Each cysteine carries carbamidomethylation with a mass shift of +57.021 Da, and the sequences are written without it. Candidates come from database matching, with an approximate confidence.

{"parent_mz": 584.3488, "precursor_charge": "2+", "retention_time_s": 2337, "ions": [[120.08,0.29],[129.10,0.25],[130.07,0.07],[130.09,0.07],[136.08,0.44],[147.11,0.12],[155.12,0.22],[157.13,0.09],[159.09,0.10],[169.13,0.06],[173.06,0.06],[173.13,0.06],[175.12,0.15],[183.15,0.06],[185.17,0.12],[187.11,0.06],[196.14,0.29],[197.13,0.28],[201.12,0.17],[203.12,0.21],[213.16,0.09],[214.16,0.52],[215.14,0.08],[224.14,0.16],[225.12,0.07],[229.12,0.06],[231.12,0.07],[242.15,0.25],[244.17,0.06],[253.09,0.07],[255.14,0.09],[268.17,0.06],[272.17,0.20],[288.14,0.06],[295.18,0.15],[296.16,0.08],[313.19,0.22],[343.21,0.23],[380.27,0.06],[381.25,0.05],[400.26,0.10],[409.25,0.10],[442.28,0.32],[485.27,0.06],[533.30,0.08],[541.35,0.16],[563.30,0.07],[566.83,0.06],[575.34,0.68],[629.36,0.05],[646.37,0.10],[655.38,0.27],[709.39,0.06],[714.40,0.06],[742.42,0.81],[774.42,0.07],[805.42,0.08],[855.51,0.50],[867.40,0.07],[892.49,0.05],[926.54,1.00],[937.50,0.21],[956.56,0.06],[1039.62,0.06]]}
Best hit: QLALSNVVAPR (99%)
Mods: none
Formula: C51H90N16O15
Monoisotopic mass: 1166.6772 Da
Share of listed intensity explained: 59%
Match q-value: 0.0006
Stretches of unproven order: none
Marked peaks: 175.12 is y1, 272.17 is y2, 343.21 is y3, 442.28 is y4, 541.35 is y5, 655.38 is y6, 742.42 is y7, 855.51 is y8, 926.54 is y9, 1039.62 is y10, 242.15 is b2, 313.19 is b3, 255.14 is y2-NH3, 224.14 is b2-H2O, 225.12 is b2-NH3, 295.18 is b3-H2O, 296.16 is b3-NH3, 409.25 is b4-NH3, 709.39 is b7-NH3, 214.16 is a2, 575.34 is p-H2O^2, 173.13 is internal LS-CO, 201.12 is internal LS, 268.17 is internal VAP

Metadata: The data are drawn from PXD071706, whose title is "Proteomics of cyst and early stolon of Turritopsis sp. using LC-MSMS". Cysts and early stolons lysed, reduced/alkylated, proteolytically digested and cleaned up; label-free LC-MS/MS on an Orbitrap instrument; data processed in Proteome Discoverer. Sample details: organism: Turritopsis sp; material: cyst; treatment: mechanical injury. Cleavage enzyme: trypsin. How were the spectra acquired? On LTQ Orbitrap, using HCD.